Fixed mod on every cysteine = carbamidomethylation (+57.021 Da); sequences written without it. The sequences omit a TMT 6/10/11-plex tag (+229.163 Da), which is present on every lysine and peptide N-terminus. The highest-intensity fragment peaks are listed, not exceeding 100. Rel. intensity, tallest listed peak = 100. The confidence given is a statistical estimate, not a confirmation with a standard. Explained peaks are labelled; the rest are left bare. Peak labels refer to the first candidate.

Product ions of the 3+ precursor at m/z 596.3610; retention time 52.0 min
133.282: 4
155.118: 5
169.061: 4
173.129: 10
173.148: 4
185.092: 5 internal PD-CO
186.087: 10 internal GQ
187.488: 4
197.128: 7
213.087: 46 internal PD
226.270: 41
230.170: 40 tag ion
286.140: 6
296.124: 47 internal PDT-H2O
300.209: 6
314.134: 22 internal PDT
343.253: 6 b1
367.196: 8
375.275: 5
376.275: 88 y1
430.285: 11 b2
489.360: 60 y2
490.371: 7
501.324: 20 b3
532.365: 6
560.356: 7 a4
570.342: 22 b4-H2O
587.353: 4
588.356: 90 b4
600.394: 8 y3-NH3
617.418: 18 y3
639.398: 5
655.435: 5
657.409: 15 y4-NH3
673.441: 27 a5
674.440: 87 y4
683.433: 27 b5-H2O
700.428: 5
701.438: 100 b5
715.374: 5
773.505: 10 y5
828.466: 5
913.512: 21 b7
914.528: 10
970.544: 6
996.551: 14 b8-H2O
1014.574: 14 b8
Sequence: LSASLPDTVGQLK 0.99
PTMs: only the fixed ones | Elemental formula: C74[13C]8H141N17[15N]2O24 | Error: +0.3 ppm | Share of listed intensity explained: 84% | Protein's organism: Homo sapiens | Measured neutral mass: 1786.061 Da | Stretches of unproven order: P6-D7

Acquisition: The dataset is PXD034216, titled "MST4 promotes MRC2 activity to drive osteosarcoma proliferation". The analysed material came from Homo sapiens. Conditions of this sample: strain: SaOS-2; material: osteosarcoma cells; tmt mix: MST4 overexpression and empty vector control, three replicates each. The digestion used trypsin. Acquired on Orbitrap Fusion with HCD.